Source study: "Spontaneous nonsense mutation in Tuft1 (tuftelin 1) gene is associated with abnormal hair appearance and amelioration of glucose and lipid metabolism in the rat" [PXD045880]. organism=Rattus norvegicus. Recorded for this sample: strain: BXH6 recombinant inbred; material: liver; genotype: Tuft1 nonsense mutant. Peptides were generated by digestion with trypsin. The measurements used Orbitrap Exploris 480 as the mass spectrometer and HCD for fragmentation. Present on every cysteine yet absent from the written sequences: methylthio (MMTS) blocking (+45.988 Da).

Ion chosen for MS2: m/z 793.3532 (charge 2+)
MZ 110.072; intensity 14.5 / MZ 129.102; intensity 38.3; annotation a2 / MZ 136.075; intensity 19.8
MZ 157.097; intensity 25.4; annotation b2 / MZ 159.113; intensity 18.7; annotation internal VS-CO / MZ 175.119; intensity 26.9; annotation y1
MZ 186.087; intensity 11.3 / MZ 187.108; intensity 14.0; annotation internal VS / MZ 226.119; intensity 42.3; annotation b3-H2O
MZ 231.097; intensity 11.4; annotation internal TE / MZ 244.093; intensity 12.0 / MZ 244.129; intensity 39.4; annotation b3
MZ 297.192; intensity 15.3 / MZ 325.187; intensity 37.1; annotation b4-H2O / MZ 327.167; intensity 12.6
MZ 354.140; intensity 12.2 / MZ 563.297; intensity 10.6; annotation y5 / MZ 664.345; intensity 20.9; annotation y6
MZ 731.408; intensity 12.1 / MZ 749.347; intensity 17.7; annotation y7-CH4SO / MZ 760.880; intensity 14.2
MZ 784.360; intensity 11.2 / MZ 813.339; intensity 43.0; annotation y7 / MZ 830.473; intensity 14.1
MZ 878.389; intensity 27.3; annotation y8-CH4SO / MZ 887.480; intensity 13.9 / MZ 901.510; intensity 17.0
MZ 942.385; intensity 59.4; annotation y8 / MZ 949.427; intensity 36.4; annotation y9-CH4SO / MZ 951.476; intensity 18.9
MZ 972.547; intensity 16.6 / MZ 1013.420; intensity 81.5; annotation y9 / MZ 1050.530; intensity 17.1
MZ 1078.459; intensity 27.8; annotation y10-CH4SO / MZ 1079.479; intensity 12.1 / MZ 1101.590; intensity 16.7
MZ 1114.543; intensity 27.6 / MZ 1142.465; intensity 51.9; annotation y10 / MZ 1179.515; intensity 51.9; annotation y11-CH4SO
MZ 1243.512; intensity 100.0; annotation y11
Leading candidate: GVSVTEAECTAM(ox)GLR
How sure: almost certain, 99%
Calculated mass: 1584.6946 Da; Error: -1.7 ppm; Intensity explained: 73%; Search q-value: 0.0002; Source protein: RCG20363, isoform CRA_a (Mtarc1, A6JGP5); Protein positions: 74-88; Taxon: Rattus norvegicus; Order not shown by the fragments: G1-V2, A11-L14